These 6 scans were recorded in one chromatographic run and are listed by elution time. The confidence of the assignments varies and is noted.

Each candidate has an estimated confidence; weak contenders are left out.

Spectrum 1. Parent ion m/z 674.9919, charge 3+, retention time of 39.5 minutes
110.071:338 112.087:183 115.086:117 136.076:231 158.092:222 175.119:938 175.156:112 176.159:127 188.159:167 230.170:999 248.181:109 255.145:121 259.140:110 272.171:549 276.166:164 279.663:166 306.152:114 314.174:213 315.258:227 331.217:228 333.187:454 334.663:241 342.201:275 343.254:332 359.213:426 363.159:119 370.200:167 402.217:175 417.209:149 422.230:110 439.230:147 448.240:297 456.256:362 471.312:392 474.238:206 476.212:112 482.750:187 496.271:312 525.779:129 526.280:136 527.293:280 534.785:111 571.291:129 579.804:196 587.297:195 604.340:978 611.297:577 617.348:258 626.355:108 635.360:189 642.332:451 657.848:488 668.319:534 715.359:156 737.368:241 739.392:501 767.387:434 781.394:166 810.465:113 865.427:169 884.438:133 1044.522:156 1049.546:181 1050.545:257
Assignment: [+229.1629]-EHN[+0.9840]GVPPS[+79.9663]PDRAPPSR
ID confidence: 0.90
Also possible: none
Modifications: a TMT 6/10/11-plex tag on the N-terminus, deamidation on N3 and phosphorylation on S8 | Theoretical neutral mass: 2021.9523 Da | From protein: Keratinocyte differentiation factor 1 (KDF1, Q8NAX2) | Position in protein: 130-145
Peak labels:
110.071 → H immonium
112.087 → R-NH3 immonium
158.092 → y1-NH3
175.119 → y1
230.170 → tag ion
255.145 → y5-H2O^2+
306.152 → b3^2+
331.217 → a1
334.663 → b4^2+
342.201 → y6^2+
359.213 → b1
439.230 → y4-NH3
448.240 → y8^2+
456.256 → y4
482.750 → y9-H3PO4^2+
496.271 → b2
527.293 → y5
579.804 → y11-H3PO4^2+
611.297 → b3
642.332 → precursor-H3PO4^3+
657.848 → y13-H3PO4^2+
668.319 → b4
715.359 → y14-H3PO4^2+
739.392 → a5
767.387 → b5
781.394 → y7-NH3

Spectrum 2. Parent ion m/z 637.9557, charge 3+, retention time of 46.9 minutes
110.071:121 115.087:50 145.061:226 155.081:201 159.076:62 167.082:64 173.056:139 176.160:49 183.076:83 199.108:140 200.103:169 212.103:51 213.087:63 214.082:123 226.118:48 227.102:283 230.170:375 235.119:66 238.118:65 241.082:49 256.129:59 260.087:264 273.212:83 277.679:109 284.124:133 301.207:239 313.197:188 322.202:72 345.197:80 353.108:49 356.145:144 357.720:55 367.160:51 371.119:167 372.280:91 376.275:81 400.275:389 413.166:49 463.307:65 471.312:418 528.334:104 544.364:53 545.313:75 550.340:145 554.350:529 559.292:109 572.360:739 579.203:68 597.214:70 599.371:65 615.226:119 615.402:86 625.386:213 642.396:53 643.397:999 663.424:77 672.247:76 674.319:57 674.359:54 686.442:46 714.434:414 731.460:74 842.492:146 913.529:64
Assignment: [+229.1629]-AVATAAQAQTGPEEDS[+79.9663]G
ID confidence: 0.90
Also possible: [+229.1629]-AVATAAQAQT[+79.9663]GPEEDSG (prob. 0.10)
Modifications: a TMT 6/10/11-plex tag on the N-terminus and phosphorylation on S16 | Theoretical neutral mass: 1910.8462 Da | From protein: Treacle protein (TCOF1, Q13428) | Position in protein: 853-869
Peak labels, taking the likeliest candidate:
145.061 → y2-H3PO4
155.081 → int. GP
159.076 → int. TG
199.108 → int. PE-CO
200.103 → int. AQ
227.102 → int. PE
230.170 → tag ion
238.118 → int. TGP-H2O
256.129 → int. TGP
260.087 → y3-H3PO4
273.212 → a1
284.124 → int. GPE
301.207 → b1
356.145 → int. PEE
372.280 → a2
400.275 → b2
413.166 → int. GPEE
471.312 → b3
544.364 → a4
554.350 → b4-H2O
572.360 → b4
615.226 → y6-H3PO4
615.402 → a5
625.386 → b5-H2O
643.397 → b5
672.247 → y7-H3PO4
686.442 → a6
714.434 → b6
842.492 → b7
913.529 → b8

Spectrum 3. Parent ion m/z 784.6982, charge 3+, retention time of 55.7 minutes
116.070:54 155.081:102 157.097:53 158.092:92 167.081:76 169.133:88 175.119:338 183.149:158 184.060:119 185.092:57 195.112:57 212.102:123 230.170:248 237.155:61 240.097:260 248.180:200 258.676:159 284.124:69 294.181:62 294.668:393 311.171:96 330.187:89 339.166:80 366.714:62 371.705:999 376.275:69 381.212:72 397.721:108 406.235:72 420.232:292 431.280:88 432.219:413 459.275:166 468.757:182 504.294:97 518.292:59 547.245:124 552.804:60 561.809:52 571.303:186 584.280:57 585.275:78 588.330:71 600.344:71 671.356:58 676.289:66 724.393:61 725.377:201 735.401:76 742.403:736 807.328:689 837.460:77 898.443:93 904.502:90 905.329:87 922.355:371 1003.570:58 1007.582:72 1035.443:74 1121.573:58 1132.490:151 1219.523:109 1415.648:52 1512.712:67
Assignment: [+229.1629]-SRDATPPVS[+79.9663]PIN[+0.9840]MEDQER
ID confidence: 0.80
Also possible: [+229.1629]-SRDAT[+79.9663]PPVSPINMEDQER isolated at M+1 (prob. 0.05)
From protein: Transcription factor JunB (JUNB, P17275) | Position in protein: 251-268
Peak labels, taking the likeliest candidate:
158.092 → y1-NH3
175.119 → y1
195.112 → int. PP
230.170 → tag ion
237.155 → b2^2+
294.181 → int. PPV
294.668 → b3^2+
330.187 → b4^2+
371.705 → b5-H2O^2+
420.232 → b6-H2O^2+
432.219 → y3
468.757 → b7-H2O^2+
518.292 → b8-H2O^2+
547.245 → y4
561.809 → b9-H3PO4^2+
571.303 → b3-NH3
588.330 → b3
676.289 → y5
724.393 → b12-H3PO4^2+
742.403 → b5-H2O
807.328 → y6
905.329 → y7-NH3
922.355 → y7
1035.443 → y8
1132.490 → y9

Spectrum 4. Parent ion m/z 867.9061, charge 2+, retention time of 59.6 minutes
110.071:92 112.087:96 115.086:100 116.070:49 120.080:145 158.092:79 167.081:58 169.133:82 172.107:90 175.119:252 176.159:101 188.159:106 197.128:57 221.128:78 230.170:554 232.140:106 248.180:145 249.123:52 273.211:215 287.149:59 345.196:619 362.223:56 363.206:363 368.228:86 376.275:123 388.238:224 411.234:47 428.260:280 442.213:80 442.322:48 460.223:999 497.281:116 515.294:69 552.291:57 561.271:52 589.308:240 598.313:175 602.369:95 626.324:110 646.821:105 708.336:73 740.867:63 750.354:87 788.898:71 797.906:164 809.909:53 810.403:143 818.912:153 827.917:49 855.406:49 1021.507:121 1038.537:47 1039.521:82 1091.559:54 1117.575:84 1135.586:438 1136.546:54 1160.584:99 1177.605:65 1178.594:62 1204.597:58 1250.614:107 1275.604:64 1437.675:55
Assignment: [+229.1629]-DN[+0.9840]T[+79.9663]FFRESPVGR
ID confidence: 0.90
Also possible: none
Modifications: a TMT 6/10/11-plex tag on the N-terminus, deamidation on N2 and phosphorylation on T3 | Theoretical neutral mass: 1733.7977 Da | From protein: Periphilin-1 (PPHLN1, Q8NEY8) | Position in protein: 126-137
Peak labels:
112.087 → R-NH3 immonium
120.080 → F immonium
158.092 → y1-NH3
169.133 → int. PV-CO
175.119 → y1
197.128 → int. PV
230.170 → tag ion
232.140 → y2
345.196 → b1
411.234 → y4-NH3
428.260 → y4
442.213 → b2-H2O
460.223 → b2
497.281 → y5-H2O
515.294 → y5
589.308 → y10-H3PO4^2+
626.324 → y6-H2O
646.821 → y11-H3PO4^2+
818.912 → precursor-H3PO4^2+
1177.605 → y10-H3PO4

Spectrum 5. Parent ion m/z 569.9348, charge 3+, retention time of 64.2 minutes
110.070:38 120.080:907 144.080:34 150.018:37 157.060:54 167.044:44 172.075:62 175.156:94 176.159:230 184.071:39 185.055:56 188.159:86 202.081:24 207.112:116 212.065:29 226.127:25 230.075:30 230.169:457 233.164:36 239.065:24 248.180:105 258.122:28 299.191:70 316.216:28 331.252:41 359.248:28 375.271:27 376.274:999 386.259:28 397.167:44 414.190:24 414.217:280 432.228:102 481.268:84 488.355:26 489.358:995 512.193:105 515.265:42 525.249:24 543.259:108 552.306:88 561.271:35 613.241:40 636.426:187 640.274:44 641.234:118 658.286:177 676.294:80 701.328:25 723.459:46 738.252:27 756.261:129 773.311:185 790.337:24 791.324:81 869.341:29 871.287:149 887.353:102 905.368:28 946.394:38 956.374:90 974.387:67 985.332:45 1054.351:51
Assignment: [+229.1629]-S[+79.9663]DEDDNSFLK[+229.1629]
ID confidence: 0.99
Also possible: none
Modifications: a TMT 6/10/11-plex tag on the N-terminus, phosphorylation on S1 and a TMT 6/10/11-plex tag on K10 | Theoretical neutral mass: 1706.7806 Da | From protein: LIM domain and actin-binding protein 1 (LIMA1, Q9UHB6) | Position in protein: 686-695
Peak labels:
120.080 → F immonium
184.071 → int. NS-H2O
202.081 → int. NS
230.075 → int. DN
230.169 → tag ion
359.248 → y1-NH3
376.274 → y1
397.167 → b1
414.217 → b2-H3PO4
489.358 → y2
512.193 → b2
543.259 → b3-H3PO4
613.241 → a3
636.426 → y3
641.234 → b3
658.286 → b4-H3PO4
723.459 → y4
738.252 → b4-H2O
756.261 → b4
773.311 → b5-H3PO4
871.287 → b5
887.353 → b6-H3PO4
974.387 → b7-H3PO4
985.332 → b6
1054.351 → b7-H2O

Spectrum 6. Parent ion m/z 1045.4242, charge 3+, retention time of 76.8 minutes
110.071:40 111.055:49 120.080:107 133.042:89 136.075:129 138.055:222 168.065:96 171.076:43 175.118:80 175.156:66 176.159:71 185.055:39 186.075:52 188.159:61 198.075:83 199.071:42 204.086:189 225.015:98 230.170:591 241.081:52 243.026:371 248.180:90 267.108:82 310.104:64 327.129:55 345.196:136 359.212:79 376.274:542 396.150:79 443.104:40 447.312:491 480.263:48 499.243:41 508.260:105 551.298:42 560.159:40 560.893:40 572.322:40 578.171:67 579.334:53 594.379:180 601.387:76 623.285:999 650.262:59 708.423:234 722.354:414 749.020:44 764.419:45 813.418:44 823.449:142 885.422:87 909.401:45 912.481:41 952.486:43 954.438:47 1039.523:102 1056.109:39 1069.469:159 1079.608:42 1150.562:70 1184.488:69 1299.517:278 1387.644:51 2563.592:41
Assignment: [+229.1629]-DYDVYS[+79.9663]DN[+0.9840]DIC[+57.0215]S[+79.9663]QESEDNFAK[+229.1629] isolated at M+1
ID confidence: 0.90
Also possible: none
Modifications: a TMT 6/10/11-plex tag on the N-terminus, phosphorylation on S6, deamidation on N8, carbamidomethylation on C11, phosphorylation on S12 and a TMT 6/10/11-plex tag on K21 | Theoretical neutral mass: 3132.2238 Da | From protein: Zinc finger CCCH domain-containing protein 8 (ZC3H8, Q8N5P1) | Position in protein: 72-92
Peak labels:
120.080 → F immonium
133.042 → C(cam) immonium
136.075 → Y immonium
230.170 → tag ion
345.196 → b1
376.274 → y1
447.312 → y2
480.263 → a2
508.260 → b2
594.379 → y3
623.285 → b3
708.423 → y4
722.354 → b4
823.449 → y5
885.422 → b5
952.486 → y6
954.438 → b6-H3PO4
1039.523 → y7
1069.469 → b7-H3PO4
1150.562 → y8-H2O
1184.488 → b8-H3PO4
1299.517 → b9-H3PO4

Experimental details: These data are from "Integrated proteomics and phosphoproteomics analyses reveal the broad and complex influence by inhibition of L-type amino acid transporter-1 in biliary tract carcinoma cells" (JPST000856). Organism of origin: Homo sapiens. Sample conditions: strain: KKU-213; material: biliary tract cancer cells; extract: IMAC phosphopeptide enrichment. Digestion was done with trypsin. The instrument was Q Exactive.